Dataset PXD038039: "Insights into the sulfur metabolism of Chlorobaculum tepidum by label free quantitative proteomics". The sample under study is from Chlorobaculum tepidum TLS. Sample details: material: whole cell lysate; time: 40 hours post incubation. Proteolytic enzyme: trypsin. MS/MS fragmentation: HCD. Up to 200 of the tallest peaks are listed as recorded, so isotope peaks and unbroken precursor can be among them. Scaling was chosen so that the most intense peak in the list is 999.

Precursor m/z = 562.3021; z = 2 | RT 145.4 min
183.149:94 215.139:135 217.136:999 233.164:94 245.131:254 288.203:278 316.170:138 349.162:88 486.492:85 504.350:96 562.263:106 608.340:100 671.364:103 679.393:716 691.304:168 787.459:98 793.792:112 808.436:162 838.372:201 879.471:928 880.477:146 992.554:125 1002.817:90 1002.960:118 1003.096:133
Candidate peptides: {"MIAEPFLFR": "99%"}
Elemental formula: C54H82N12O12S
Mass error: +0.1 ppm
Cleavages seen: 4 of 8
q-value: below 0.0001
From protein: HD/PDEase domain-containing protein (CT1906, Q8KB83)
Position in protein: 1-9
Organism: Chlorobaculum tepidum
Fragment assignments: a2 (217.136) | y7 (879.471) | y5 (679.393) | b2 (245.131) | y6 (808.436) | y7 isotope (880.477) | b3 (316.170) | y8 (992.554)